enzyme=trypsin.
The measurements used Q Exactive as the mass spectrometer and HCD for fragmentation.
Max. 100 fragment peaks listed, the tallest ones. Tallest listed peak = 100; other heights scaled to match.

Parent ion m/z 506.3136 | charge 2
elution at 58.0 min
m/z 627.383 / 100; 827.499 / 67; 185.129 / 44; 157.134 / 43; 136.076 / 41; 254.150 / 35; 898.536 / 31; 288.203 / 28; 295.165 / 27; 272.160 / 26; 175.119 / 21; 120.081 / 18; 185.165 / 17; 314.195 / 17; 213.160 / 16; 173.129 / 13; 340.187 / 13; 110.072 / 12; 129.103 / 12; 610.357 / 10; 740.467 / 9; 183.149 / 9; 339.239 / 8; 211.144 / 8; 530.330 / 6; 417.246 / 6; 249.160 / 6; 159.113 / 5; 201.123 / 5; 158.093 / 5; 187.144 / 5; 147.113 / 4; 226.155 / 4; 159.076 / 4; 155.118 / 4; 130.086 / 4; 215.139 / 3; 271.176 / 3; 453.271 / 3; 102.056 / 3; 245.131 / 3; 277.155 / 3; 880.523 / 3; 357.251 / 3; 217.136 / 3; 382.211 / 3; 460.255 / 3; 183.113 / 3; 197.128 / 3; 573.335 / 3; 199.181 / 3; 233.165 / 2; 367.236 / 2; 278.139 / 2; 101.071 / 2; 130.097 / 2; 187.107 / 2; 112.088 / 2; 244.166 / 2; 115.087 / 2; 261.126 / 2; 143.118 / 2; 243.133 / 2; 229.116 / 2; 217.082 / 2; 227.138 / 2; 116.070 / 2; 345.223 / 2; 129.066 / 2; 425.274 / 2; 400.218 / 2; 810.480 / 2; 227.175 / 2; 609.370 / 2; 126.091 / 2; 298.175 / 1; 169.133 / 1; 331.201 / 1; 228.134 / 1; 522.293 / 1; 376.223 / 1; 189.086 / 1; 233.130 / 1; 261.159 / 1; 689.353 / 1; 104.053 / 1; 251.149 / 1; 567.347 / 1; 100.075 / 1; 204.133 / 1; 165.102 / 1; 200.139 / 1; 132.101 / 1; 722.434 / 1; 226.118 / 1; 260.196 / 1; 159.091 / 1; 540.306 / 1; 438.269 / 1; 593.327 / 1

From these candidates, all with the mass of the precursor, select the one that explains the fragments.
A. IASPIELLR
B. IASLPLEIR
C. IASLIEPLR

The peptide is IASLPLEIR (B).

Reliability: very high, 99%
Peak annotations: 102.06 (immonium E); 112.09 (immonium R-NH3); 157.13 (a2); 158.09 (y1-NH3); 159.08 (int(AS)); 173.13 (int(SL-CO)); 175.12 (y1); 183.11 (int(SL-H2O)); 183.15 (int(LP-CO)); 185.13 (b2); 201.12 (int(SL)); 211.14 (int(LP)); 215.14 (int(LE-CO)); 243.13 (int(LE)); 244.17 (a3); 254.15 (b3-H2O); 271.18 (y2-NH3); 272.16 (b3); 288.20 (y2); 298.18 (int(SLP)); 314.20 (y5++); 340.19 (int(PLE)); 367.24 (b4-H2O); 400.22 (y3-NH3); 417.25 (y3); 453.27 (int(LPLE)); 530.33 (y4); 609.37 (y5-H2O); 610.36 (y5-NH3); 627.38 (y5); 740.47 (y6); 810.48 (y7-NH3); 827.50 (y7); 880.52 (y8-H2O); 898.54 (y8)